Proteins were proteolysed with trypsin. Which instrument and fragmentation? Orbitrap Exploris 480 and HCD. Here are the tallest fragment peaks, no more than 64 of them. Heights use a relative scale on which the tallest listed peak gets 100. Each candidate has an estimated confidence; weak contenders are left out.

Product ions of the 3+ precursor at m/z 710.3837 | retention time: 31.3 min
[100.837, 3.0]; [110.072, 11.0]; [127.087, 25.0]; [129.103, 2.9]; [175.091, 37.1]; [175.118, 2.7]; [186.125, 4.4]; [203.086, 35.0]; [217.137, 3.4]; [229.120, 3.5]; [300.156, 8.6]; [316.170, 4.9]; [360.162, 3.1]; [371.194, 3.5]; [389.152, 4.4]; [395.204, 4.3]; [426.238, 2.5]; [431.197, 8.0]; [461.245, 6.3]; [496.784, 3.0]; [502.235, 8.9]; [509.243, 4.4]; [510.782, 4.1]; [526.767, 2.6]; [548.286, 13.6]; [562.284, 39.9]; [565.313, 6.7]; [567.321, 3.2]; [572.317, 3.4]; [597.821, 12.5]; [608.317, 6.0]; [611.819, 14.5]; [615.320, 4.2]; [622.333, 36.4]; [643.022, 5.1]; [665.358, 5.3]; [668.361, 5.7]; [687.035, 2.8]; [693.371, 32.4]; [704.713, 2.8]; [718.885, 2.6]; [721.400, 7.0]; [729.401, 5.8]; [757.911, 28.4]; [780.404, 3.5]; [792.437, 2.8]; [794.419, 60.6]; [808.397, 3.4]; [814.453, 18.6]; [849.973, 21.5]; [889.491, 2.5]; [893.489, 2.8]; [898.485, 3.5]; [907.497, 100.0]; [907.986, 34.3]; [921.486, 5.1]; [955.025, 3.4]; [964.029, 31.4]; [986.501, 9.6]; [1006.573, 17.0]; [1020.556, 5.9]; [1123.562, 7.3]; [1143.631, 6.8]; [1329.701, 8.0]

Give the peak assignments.
175.118,y1
395.204,y3
565.313,y5
622.333,y6
693.371,y7
794.419,y8
907.497,y9
1006.573,y10
1143.631,y11
572.317,y11^2+
1329.701,y13
665.358,y13^2+
729.401,y14^2+
757.911,y15^2+
814.453,y16^2+
849.973,y17^2+
964.029,y19^2+
643.022,y19^3+
203.086,b2
316.170,b3
431.197,b4
502.235,b5
615.320,b6
986.501,b10
1123.562,b11
562.284,b11^2+
611.819,b12^2+
668.361,b13^2+
718.885,b14^2+
548.286,y5-NH3
889.491,y9-H2O
898.485,y18-H2O^2+
955.025,y19-H2O^2+
175.091,a2
186.125,int GK
229.120,int LD
300.156,int LDA
360.162,int MLD
110.072,immonium H

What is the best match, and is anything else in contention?
AMLDALGKGEHVLTAGGLYGR
Assignment confidence: 0.99